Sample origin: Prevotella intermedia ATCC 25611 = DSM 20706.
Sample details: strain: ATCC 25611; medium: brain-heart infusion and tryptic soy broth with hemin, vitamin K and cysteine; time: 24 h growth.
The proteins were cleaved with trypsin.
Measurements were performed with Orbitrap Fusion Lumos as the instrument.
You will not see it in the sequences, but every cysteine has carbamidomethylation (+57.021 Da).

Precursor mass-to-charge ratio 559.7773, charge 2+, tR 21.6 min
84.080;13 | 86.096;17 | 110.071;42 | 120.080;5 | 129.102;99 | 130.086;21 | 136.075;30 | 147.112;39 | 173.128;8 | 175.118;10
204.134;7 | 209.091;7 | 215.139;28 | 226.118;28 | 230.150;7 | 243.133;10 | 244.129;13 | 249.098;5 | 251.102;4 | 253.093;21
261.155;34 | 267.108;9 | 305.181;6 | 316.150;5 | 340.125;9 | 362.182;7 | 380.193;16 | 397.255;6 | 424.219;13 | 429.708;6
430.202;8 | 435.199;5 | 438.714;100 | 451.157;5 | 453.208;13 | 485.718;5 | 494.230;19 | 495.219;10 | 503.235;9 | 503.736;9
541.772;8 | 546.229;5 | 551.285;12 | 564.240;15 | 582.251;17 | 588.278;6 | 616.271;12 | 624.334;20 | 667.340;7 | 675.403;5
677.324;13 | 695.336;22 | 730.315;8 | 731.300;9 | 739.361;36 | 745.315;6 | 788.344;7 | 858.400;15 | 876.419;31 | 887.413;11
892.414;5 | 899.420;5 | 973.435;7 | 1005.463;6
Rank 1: LEHDSLYNK
Confidence: very strong, 99%
Modified residues: none; Elemental formula: C49H75N13O17; Theoretical neutral mass: 1117.5404 Da; Intensity explained: 78%; Bond coverage: 8 of 8; From protein: Transcription termination/antitermination protein NusA (nusA, A0A0H5AZ70); Location: 130-138; Measured neutral mass: 1117.540 Da; Termini: one end was not made by the enzyme; Residues the ladder does not order: none
What each peak is: Imm-K-NH3 84.08, Imm-L/I 86.10, Imm-H 110.07, y(1)-H2O 129.10, y(1)-NH3 130.09, Imm-Y 136.08, y(1) 147.11, a(2) 215.14, b(2) 243.13, y(2)-NH3 244.13, internal EH-H2O 249.10, internal HD 253.09, y(2) 261.16, internal EH 267.11, internal DSL 316.15, internal HDS 340.13, b(3)-H2O 362.18, b(3) 380.19, y(3) 424.22, y(7)-NH3(2+) 430.20, y(7)(2+) 438.71, internal HDSL 453.21, y(8)-H2O(2+) 494.23, b(4) 495.22, y(8)(2+) 503.24, y(8)(2+) isotope 503.74, b(5)-H2O 564.24, b(5) 582.25, y(5) 624.33, a(6) 667.34, b(6)-H2O 677.32, b(6) 695.34, y(6) 739.36, b(7) 858.40, y(7) 876.42, y(8) 1005.46